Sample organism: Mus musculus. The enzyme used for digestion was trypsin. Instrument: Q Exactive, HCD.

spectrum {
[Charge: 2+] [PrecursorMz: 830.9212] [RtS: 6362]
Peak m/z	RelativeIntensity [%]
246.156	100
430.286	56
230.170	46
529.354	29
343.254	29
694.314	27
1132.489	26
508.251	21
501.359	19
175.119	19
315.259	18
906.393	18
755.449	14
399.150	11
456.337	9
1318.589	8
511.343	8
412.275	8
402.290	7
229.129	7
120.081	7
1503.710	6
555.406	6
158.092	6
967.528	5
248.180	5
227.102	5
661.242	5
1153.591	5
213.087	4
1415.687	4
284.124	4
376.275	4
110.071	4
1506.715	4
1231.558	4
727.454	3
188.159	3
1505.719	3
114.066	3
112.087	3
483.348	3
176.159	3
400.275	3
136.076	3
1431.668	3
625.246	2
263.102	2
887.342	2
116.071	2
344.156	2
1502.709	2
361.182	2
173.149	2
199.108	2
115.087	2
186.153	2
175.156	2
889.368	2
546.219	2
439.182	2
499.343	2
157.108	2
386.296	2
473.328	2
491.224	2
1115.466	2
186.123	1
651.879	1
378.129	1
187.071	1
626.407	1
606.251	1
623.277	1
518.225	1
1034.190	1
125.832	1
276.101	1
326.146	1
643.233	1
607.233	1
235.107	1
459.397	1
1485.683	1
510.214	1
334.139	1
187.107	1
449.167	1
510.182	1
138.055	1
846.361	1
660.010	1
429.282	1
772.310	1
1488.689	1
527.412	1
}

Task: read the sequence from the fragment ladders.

The precursor ion at m/z 830.9212 carries charge 2+, so its neutral mass is 1659.828 Da.

Reading the y ions from the C-terminus, with water plus a proton (19.018) as the start:
y1 175.119: +156.101 = R
y2 246.156: +71.037 = A
y3 361.182: +115.026 = D
y4 508.251: +147.069 = F
y5 623.277: +115.026 = D
y6 694.314: +71.037 = A
y8 906.393: +212.079 = tentatively D + P, order unknown
y10 1132.489: +226.096 = tentatively E + P, order unknown
y11 1231.558: +99.069 = V
y12 1318.589: +87.031 = S
How far from the last y ion to MH+? 342.25 = L/I with the terminal +229.16

b ladder as read from the N-terminus, with a proton (1.007) as the base:
b1 343.254: +342.247 = L/I with the terminal +229.16
b2 430.286: +87.032 = S
b3 529.354: +99.068 = V
b4 626.407: +97.053 = P
b5 755.449: +129.042 = E
b7 967.528: +212.079 = tentatively D + P, order unknown
b? 1153.591: +186.063 = tentatively W, or A + D, or E + G, order unknown
b? 1415.687: +262.096 = tentatively D + F, or M + M, order unknown
(MH+ - H2O) less the final b ion: 227.14 = tentatively A + R, or L/I + N, or Q + V, order unknown

Putting the steps together: (tmt)-LSVPE{212.079}ADFDAR. This is not a full sequence. L stands for leucine or isoleucine, which have the same mass.

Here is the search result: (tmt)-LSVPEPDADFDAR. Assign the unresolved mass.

PD accounts for the 212.079 gap (calc. 212.080).
Peptide mass: 1659.831 Da (calculated).

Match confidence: 99%
Fragment annotation: 112.087 is imm R-17; 120.081 is imm F; 157.108 is y1-18; 158.092 is y1-17; 175.119 is y1; 187.071 is internal DA; 187.107 is internal SV; 199.108 is internal PE-28; 213.087 is internal PD; 227.102 is internal PE; 229.129 is y2-17; 230.170 is whole tag; 235.107 is internal DF-28; 246.156 is y2; 263.102 is internal DF; 284.124 is internal PDA; 315.259 is a1; 334.139 is internal ADF; 343.254 is b1; 344.156 is y3-17; 361.182 is y3; 378.129 is internal DFD; 399.150 is internal PDAD; 402.290 is a2; 412.275 is b2-18; 430.286 is b2; 439.182 is internal PEPD; 449.167 is internal DADF; 491.224 is y4-17; 501.359 is a3; 508.251 is y4; 511.343 is b3-18; 518.225 is y9^2; 529.354 is b3; 546.219 is internal PDADF; 606.251 is y5-17; 623.277 is y5; 625.246 is internal PEPDAD; 626.407 is b4; 661.242 is internal PDADFD; 694.314 is y6; 727.454 is a5; 755.449 is b5; 889.368 is y8-17; 906.393 is y8; 967.528 is b7; 1115.466 is y10-17; 1132.489 is y10; 1153.591 is b9; 1231.558 is y11; 1318.589 is y12; 1415.687 is b11